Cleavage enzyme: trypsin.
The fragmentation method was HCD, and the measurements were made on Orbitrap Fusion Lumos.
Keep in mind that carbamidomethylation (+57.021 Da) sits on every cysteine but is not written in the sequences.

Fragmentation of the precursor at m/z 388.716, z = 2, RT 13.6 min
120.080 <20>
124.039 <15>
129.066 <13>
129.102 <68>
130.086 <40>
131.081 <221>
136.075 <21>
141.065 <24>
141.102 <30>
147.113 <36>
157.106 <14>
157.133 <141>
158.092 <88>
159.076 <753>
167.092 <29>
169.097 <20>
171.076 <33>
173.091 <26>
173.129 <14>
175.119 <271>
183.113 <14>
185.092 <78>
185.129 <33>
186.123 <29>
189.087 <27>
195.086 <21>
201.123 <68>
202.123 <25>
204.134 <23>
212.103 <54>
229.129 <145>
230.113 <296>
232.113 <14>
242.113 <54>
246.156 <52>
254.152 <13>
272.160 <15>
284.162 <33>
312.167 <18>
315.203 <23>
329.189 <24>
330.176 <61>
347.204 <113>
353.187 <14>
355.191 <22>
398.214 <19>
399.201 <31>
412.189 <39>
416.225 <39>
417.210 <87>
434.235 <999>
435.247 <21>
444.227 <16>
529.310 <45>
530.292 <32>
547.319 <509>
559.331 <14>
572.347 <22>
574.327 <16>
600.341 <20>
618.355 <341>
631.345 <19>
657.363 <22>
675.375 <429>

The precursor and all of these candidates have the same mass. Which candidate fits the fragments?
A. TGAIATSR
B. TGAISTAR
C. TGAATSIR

Which one? B, TGAISTAR. How many b and y ions does each candidate match? 7 for A, 9 for B and 6 for C.

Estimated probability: 0.99
Assignments: y(1) 175.119 | y(2) 246.156 | y(3) 347.204 | y(4) 434.235 | y(5) 547.319 | y(6) 618.355 | y(7) 675.375 | b(2) 159.076 | b(3) 230.113 | y(1)-H2O 157.106 | y(1)-NH3 158.092 | y(2)-NH3 229.129 | y(3)-H2O 329.189 | y(3)-NH3 330.176 | y(4)-H2O 416.225 | y(4)-NH3 417.210 | y(5)-H2O 529.310 | y(5)-NH3 530.292 | y(6)-H2O 600.341 | y(7)-H2O 657.363 | b(2)-H2O 141.065 | b(3)-H2O 212.103 | a(2) 131.081 | int. GA 129.066 | int. AI-CO 157.133 | int. ST-H2O 171.076 | int. TA 173.091 | int. IS-CO 173.129 | int. IS-H2O 183.113 | int. AI 185.129 | int. ST 189.087 | int. IS 201.123 | int. AIS-H2O 254.152 | int. AIS 272.160